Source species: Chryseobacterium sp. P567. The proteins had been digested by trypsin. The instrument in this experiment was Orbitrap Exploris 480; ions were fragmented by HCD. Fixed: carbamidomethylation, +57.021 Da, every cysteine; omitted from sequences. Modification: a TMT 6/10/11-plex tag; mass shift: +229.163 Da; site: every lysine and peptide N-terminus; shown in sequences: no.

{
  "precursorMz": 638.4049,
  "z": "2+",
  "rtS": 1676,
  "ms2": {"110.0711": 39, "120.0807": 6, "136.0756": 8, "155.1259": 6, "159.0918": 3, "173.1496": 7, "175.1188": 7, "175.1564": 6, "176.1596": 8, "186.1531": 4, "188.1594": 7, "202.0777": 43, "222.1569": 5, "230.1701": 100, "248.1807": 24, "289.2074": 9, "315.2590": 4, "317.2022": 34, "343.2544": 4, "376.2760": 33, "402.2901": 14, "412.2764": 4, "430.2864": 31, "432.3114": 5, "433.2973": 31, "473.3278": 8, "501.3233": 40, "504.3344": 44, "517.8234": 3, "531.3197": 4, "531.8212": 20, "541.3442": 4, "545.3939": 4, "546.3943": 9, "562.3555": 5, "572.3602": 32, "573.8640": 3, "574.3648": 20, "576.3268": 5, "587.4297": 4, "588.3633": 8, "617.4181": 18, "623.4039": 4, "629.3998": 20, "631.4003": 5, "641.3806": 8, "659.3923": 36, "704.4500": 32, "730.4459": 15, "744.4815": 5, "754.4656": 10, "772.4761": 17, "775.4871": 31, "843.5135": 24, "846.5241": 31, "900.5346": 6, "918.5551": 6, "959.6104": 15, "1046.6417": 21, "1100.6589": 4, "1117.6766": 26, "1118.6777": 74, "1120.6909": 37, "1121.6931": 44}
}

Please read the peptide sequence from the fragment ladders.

Precursor (2+) at m/z 638.4049: neutral mass 1274.795 Da.

y series, read from the C-terminus, starting from water plus a proton (19.018):
y1 376.2760: +357.2582 = K(+229.16)
y2 433.2973: +57.0213 = G
y3 504.3344: +71.0371 = A
y4 617.4181: +113.0837 = L/I
y5 704.4500: +87.0319 = S
y6 775.4871: +71.0371 = A
y7 846.5241: +71.0370 = A
y8 959.6104: +113.0863 = L/I
Subtract the last y ion from the whole peptide (MH+): 316.19 = S with the terminal +229.16

From the N-terminus, the b series, with one proton (1.007) as its origin:
b1 317.2022: +316.1949 = S with the terminal +229.16
b2 430.2864: +113.0842 = L/I
b3 501.3233: +71.0369 = A
b4 572.3602: +71.0369 = A
b5 659.3923: +87.0321 = S
b6 772.4761: +113.0838 = L/I
b7 843.5135: +71.0374 = A
b8 900.5346: +57.0211 = G
Subtracting water and the last b ion from MH+: 357.26 = K(+229.16)

The matched peptide is SLAASIAGK, calculated mass 1274.796 Da. The steps do not tell L from I, so the letters chosen there are not shown by the ladders.

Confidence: 0.99
Annotation: 230.1701 whole tag; 289.2074 a1; 317.2022 b1; 376.2760 y1; 402.2901 a2; 412.2764 b2-H2O; 430.2864 b2; 433.2973 y2; 473.3278 a3; 501.3233 b3; 504.3344 y3; 572.3602 b4; 617.4181 y4; 629.3998 prec-H2O(2+); 631.4003 a5; 641.3806 b5-H2O; 659.3923 b5; 704.4500 y5; 744.4815 a6; 754.4656 b6-H2O; 772.4761 b6; 775.4871 y6; 843.5135 b7; 846.5241 y7; 900.5346 b8; 959.6104 y8